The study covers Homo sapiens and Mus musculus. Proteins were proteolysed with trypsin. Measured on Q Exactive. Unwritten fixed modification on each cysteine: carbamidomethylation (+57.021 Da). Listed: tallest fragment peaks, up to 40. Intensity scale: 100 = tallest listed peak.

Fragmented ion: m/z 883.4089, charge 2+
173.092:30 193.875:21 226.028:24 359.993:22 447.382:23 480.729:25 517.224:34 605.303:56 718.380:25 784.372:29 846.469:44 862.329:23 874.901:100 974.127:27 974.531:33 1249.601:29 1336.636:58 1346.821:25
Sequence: TAEQSCDQKLTNTNR (0.99)
PTMs: only the fixed ones; Error: -1.6 ppm; Bond coverage: 7 of 14; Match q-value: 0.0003; Protein's organism: Homo sapiens; Precursor neutral mass: 1764.803 Da
Assigned peaks: 173.092 is b2; 517.224 is b5; 605.303 is y5; 718.380 is y6; 846.469 is y7; 874.901 is p-17^2; 974.531 is y8; 1249.601 is y10; 1336.636 is y11